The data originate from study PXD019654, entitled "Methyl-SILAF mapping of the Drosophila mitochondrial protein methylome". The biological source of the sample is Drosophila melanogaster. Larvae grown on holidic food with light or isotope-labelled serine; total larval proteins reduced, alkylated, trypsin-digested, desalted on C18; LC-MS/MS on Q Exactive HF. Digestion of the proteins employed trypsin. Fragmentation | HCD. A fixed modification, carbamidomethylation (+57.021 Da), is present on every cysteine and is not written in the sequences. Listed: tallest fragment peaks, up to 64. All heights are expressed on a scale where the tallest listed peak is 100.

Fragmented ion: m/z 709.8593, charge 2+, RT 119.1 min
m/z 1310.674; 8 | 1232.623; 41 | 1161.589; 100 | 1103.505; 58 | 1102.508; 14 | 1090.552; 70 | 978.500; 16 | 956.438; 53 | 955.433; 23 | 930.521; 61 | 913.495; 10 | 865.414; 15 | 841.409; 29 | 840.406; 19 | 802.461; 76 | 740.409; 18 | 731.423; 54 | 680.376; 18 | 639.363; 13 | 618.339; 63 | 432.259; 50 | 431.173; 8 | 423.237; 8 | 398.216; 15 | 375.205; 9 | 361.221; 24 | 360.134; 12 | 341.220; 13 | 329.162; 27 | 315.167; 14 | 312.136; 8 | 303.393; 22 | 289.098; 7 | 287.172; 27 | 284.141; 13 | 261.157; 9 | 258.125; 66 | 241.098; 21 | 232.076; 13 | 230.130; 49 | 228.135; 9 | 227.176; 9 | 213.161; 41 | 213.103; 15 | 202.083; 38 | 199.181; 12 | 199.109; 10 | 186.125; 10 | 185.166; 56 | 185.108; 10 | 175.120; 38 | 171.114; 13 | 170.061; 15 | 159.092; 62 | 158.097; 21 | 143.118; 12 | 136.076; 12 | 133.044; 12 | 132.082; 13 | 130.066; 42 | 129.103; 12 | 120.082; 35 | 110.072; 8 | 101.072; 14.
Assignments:
1161.59 → y10
802.46 → y7
1090.55 → y9
258.13 → b2
618.34 → y5
159.09 → Imm-W
930.52 → y8
731.42 → y6
432.26 → y4
230.13 → a2
1232.62 → y11
175.12 → y1
329.16 → b3
361.22 → y3
101.07 → Imm-Q
232.08 → internal AC
360.13 → internal ACQ
133.04 → Imm-C(cam)
913.50 → y8-17
431.17 → internal AACQ
289.10 → internal CQ
Hits: {"WAACQALWASVR": 0.99}
Molecular formula: C64H95N19O16S
Calculated monoisotopic mass: 1417.6925 Da
Precursor mass error: +8.1 ppm
Explained intensity: 51%
Bond coverage: 10 of 11
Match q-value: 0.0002
Organism: Drosophila melanogaster
Neutral mass: 1417.704 Da
Cleavage: one end was not made by the enzyme